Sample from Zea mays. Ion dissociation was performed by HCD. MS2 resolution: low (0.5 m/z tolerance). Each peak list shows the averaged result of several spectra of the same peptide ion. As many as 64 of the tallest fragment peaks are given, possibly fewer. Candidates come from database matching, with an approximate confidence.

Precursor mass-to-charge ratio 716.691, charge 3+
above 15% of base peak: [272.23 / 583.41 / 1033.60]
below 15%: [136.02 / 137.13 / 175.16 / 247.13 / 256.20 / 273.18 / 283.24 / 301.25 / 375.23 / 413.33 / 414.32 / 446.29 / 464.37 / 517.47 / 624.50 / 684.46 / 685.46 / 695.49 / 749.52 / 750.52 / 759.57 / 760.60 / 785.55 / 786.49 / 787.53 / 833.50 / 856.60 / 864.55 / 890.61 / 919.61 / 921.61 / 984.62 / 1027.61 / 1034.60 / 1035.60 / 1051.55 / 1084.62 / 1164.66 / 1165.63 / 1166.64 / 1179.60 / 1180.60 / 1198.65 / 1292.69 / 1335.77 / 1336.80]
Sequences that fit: {"ISGRPLYMDMQATTPVDPR": "99%"}
Calculated mass: 2147.0503 Da
Bond coverage: 12 of 18
Order not shown by the fragments: I1-R4, M8-D9, P15-D17
Peaks accounted for: 136.02 [imm Y], 175.16 [y1+], 256.20 [b5++], 272.23 [y2+], 414.32 [b4+], 517.47 [b9++], 583.41 [y5+], 624.50 [b6+], 684.46 [y6+], 685.46 [y6+ isotope], 759.57 [a7+], 785.55 [y7+], 786.49 [y7+ isotope], 787.53 [b7+], 856.60 [y8+], 890.61 [a8+], 984.62 [y9+], 1033.60 [b9+], 1034.60 [b9+ isotope], 1164.66 [b10+], 1165.63 [b10+ isotope], 1292.69 [b11+]